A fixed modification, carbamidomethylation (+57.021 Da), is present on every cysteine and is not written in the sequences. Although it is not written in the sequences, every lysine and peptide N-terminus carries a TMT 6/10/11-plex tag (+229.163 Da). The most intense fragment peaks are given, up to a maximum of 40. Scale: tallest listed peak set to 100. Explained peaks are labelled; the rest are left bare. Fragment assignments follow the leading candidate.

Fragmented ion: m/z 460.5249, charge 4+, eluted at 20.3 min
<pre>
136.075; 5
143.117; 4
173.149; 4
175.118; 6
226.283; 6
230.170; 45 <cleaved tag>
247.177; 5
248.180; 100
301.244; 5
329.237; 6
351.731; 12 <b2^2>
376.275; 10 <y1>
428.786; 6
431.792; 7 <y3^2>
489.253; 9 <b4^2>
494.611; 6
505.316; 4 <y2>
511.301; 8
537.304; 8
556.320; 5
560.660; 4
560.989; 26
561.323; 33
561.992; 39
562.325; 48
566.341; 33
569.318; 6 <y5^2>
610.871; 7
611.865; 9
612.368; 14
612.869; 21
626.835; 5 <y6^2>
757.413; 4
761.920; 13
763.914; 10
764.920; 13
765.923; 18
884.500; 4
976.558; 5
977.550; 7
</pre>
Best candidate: KDCDKEK (prob. 0.90)
Mods: only the fixed ones; Elemental formula: C68[13C]16H143N15[15N]4O23S; Mass error: -2.1 ppm; Matched intensity: 17%; Bonds covered: 5 of 6; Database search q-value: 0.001; Protein: Pumilio homolog 3 (PUM3, Q15397); Protein positions: 148-154; Organism: Homo sapiens; Residues the ladder does not order: C3-D4

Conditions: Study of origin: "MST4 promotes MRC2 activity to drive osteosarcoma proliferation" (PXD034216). The sample originates from Homo sapiens. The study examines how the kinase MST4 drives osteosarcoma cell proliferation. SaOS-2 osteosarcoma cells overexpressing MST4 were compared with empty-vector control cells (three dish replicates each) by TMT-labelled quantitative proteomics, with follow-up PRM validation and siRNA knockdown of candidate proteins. Digestion protease: trypsin. Tandem mass spectra were obtained on Orbitrap Fusion by means of HCD fragmentation.